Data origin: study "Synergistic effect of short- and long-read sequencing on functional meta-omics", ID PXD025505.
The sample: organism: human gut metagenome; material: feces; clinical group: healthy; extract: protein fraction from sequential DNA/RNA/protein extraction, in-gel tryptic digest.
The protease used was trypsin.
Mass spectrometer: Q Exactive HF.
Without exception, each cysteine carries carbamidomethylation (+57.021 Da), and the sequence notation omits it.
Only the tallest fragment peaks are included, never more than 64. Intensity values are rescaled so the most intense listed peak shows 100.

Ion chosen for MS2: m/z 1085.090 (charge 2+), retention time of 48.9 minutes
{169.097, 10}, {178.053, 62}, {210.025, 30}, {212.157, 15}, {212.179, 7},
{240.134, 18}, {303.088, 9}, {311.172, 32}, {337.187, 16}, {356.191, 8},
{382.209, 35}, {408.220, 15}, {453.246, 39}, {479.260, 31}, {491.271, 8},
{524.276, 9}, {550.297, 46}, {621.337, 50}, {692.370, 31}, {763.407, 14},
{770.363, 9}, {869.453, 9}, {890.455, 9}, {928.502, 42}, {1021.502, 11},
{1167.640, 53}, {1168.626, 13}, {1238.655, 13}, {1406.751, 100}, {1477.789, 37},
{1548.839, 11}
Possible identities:
#1 AAPAPAAAAAPAAPAAPASAGAVEVK (confidence 0.90)
Mods: none | Intensity explained: 75% | Backbone bonds with an ion: 11 of 25 | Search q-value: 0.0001 | Precursor neutral mass: 2168.165 Da | Order not shown by the fragments: A1-P3, P11-A12, P14-A16, P17-K26
Identified fragments: AP internal 169.097 | b3 240.134 | b4 311.172 | APAP internal 337.187 | PAAAA internal 382.209 | b5 408.220 | PAAAAA internal 453.246 | b6 479.260 | b7 550.297 | b8 621.337 | b9 692.370 | b10 763.407 | y10 928.502 | y13 1167.640 | y14 1238.655 | y16 1406.751 | y17 1477.789 | y18 1548.839